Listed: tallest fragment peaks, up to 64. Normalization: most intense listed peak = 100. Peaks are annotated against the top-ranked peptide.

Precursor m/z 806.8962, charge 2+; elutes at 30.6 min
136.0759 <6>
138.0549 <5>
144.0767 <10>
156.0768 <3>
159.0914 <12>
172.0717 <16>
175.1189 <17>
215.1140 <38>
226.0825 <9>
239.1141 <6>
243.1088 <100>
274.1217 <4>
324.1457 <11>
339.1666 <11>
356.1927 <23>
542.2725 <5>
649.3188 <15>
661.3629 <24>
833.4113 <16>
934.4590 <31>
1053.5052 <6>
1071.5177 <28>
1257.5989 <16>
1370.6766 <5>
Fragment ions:
175.1189 y1 +R
661.3629 y6
833.4113 y8 +GD
934.4590 y9 +T
1071.5177 y10 +H
1257.5989 y11 +W
1370.6766 y12 +L
172.0717 b1 +(cam)-N
243.1088 b2 +A
356.1927 b3 +L
542.2725 b4 +W
1053.5052 y10-H2O
226.0825 b2-NH3
339.1666 b3-NH3
144.0767 a1
215.1140 a2
239.1141 int HT
324.1457 int WH
159.0914 immonium W
Peptide call: (cam)-NALWHTGDTASQVR [probable]
Chemical formula: C68H105N23O23; Calculated mass: 1611.7754 Da; Precursor mass error: +1.5 ppm; Share of listed intensity explained: 92%; Bonds covered: 8 of 13; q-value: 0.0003; Organism: Equus caballus; Observed mass: 1611.778 Da; Order not fixed by the main ion series: G7-D8, T9-V13

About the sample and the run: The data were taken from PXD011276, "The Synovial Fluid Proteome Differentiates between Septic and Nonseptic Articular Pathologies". The sample comes from Equus caballus. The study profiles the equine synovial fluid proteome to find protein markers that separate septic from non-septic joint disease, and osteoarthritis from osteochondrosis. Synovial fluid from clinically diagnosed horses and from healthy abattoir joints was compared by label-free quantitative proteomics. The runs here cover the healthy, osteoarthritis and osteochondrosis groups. Sample details: material: synovial fluid; health: osteochondrosis; extract: ProteoMiner low-abundance protein enrichment, on-bead tryptic digest. The proteins underwent trypsin digestion. Instrument used: Q Exactive.